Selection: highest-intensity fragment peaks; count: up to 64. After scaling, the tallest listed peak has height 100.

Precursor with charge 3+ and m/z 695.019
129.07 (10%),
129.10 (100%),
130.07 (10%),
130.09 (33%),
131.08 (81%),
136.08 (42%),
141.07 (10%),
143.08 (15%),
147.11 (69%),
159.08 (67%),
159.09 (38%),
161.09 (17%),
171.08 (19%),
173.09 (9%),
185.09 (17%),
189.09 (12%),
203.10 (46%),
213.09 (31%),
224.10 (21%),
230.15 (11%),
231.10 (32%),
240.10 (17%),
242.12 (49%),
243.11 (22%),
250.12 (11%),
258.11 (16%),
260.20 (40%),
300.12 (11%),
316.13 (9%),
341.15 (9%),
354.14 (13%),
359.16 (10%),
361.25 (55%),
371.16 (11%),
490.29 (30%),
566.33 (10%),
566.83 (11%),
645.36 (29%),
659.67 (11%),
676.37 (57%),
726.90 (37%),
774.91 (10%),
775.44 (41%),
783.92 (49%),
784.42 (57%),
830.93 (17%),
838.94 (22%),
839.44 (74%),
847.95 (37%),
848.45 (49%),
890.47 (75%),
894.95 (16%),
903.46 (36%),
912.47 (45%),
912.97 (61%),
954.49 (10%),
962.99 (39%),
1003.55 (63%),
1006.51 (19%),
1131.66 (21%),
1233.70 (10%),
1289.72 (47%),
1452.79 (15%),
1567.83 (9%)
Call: ASTEQNYGTKLDVWETLK
Confidence: 0.99
Mods: none
Matched intensity: 91%
Bond coverage: 16 of 17
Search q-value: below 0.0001
Source protein: Small ribosomal subunit protein mS31 (LOC113501796, A0A7E5WDV3)
Position in protein: 223-240
Neutral mass: 2082.035 Da
Order not shown by the fragments: G8-T9
Fragment ions: 129.10 y1-H2O, 131.08 a2, 890.47 y7, 839.44 y14-NH3²⁺, 147.11 y1, 159.08 b2, 1003.55 y8, 912.97 y15²⁺ 13C, 784.42 y13²⁺ 13C, 676.37 y5, 361.25 y3, 848.45 y14²⁺ 13C, 783.92 y13²⁺, 242.12 b3-H2O, 1289.72 y11, 203.10 internal TE-CO, 912.47 y15²⁺, 136.08 immonium Y, 775.44 y6, 260.20 y2, 962.99 y16²⁺, 159.09 immonium W, 847.95 y14²⁺, 726.90 y12²⁺, 903.46 y15-H2O²⁺, 130.09 y1-NH3, 231.10 internal TE, 213.09 internal TE-H2O, 490.29 y4, 645.36 y11²⁺, 838.94 y14-H2O²⁺, 243.11 internal QN, 1131.66 y9, 1006.51 y17²⁺, 171.08 internal ST-H2O, 240.10 internal EQ-H2O, 161.09 internal ST-CO, 258.11 internal EQ, 1452.79 y12, 189.09 internal ST, 566.83 y9²⁺ 13C, 230.15 internal TK, 371.16 b4-H2O, 141.07 b2-H2O, 359.16 internal TEQ, 774.91 y13-H2O²⁺, 954.49 y16-NH3²⁺, 566.33 y9²⁺, 316.13 internal WE, 341.15 internal TEQ-H2O

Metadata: Source organism: Trichoplusia ni. Recorded for this sample: strain: High Five cells; material: purified recombinant human UBR4/KCMF1/CALM1 complex with copurified insect proteins; extract: HisTrap affinity and size-exclusion purification. Digestion enzyme: trypsin. Mass spectrometer: Orbitrap Exploris 480. Fragmentation method: HCD.